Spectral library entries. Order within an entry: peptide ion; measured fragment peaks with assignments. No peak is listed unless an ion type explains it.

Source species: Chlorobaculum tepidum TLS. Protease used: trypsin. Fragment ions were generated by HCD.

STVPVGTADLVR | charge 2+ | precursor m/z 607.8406
189.087 6 b(2)
197.128 12 internal-VP
254.149 2 internal-PVG
270.145 16 b(3)-H2O
387.271 10 y(3)
406.736 1 y(8)-H2O 2+
455.261 6 y(9)-H2O 2+
464.266 31 y(9) 2+
502.298 3 y(4)
513.801 4 y(10) 2+
573.336 5 y(5)
674.384 6 y(6)
731.405 71 y(7)
812.465 1 y(8)-H2O
830.473 27 y(8)
909.513 3 y(9)-H2O
910.504 4 y(9)-NH3
927.525 100 y(9)
1026.594 3 y(10)
Chance of being right: 0.99